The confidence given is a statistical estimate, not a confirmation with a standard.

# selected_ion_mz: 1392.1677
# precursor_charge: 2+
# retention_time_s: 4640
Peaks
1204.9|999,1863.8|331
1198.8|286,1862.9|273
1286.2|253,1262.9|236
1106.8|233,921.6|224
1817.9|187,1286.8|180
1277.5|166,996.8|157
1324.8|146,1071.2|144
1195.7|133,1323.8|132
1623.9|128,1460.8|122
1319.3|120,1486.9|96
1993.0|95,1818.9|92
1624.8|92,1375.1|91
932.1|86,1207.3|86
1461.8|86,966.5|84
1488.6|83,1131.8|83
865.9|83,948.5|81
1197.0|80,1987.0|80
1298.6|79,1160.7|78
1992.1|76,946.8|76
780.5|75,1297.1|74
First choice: VIYPVAHGEGHYYC(cam)TDEIYQKLK
Reliability: tentative
Alternatives: VIYPVAHGEGHYYC(cam)TDEIYQQLK - tentative
The fragments do not clearly separate these candidates.
Neutral mass: 2782.321 Da
Fragment assignments, taking the likeliest candidate:
m/z 1204.9: y20^2+
m/z 1863.8: b16 iso1
m/z 1198.8: b20^2+
m/z 1862.9: b16
m/z 1286.2: y21^2+
m/z 1262.9: b21^2+
m/z 1106.8: y18^2+
m/z 921.6: y7
m/z 1817.9: y14
m/z 996.8: b17^2+
m/z 1071.2: y17^2+
m/z 1195.7: y20-H2O^2+
m/z 1323.8: b12
m/z 1623.9: y12
m/z 1460.8: y11
m/z 1319.3: b22^2+
m/z 1486.9: b13
m/z 1993.0: b17 iso1
m/z 1818.9: y14 iso1
m/z 1624.8: y12 iso1
m/z 932.1: b16^2+
m/z 1461.8: y11 iso1
m/z 966.5: b9
m/z 948.5: b9-H2O
m/z 1987.0: y16-NH3
m/z 1160.7: b11
m/z 1992.1: b17
m/z 780.5: b7

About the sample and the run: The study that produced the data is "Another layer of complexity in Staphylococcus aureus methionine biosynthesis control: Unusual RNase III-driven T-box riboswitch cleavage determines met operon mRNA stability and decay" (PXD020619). The biological material was derived from Staphylococcus aureus subsp. aureus str. Newman. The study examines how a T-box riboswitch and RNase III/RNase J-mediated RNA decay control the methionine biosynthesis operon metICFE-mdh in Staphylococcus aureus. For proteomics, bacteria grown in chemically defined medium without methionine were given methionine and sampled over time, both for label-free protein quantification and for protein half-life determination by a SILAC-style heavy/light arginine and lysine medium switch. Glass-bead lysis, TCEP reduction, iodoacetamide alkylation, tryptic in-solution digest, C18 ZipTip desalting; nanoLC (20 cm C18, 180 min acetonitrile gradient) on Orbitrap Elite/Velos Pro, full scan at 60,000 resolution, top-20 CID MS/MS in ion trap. Experimental condition: strain: Newman; material: cells; medium: chemically defined medium without methionine; treatment: methionine addition after methionine deprivation; dose: 10 mM methionine; time: 240 min after methionine addition; method: Orbitrap Elite, label-free. enzyme=trypsin. Peptide fragmentation: CID. Expect fragment mass errors of up to 0.5 m/z.